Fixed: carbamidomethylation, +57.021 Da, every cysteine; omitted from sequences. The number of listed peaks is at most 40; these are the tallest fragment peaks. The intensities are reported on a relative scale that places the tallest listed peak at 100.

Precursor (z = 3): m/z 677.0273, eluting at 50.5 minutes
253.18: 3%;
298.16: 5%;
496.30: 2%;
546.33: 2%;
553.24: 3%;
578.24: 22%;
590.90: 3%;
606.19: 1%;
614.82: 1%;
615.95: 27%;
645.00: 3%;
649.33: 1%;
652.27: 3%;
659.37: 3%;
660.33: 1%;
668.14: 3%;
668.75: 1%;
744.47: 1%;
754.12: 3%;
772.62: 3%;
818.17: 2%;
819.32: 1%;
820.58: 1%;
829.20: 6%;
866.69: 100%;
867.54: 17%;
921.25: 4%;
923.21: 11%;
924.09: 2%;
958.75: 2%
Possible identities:
- LALPGAGIPFWSHHGDAILG (99%)
Precursor error: +1.0 ppm; Share of listed intensity explained: 78%; Cleavages seen: 7 of 19; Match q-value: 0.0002; Termini: one end was not made by the enzyme; Stretches of unproven order: L1-A2, G5-A6, G7-D16, A17-I18
Annotation:
- b3, 298.16
- y17+++, 578.24
- y18+++, 615.95
- b19+++, 652.27
- y14++, 754.12
- b9-H2O, 772.62
- y16++, 818.17
- b16++, 829.20
- y17++, 866.69
- b18++, 921.25
- y18++, 923.21

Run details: Experimental condition: run type: standard; material: synthetic tryptic peptide pool. Acquisition: CID on Orbitrap Fusion ETD. MS2 resolution: low (0.5 m/z tolerance). No biological sample was used; the peptides were synthesised.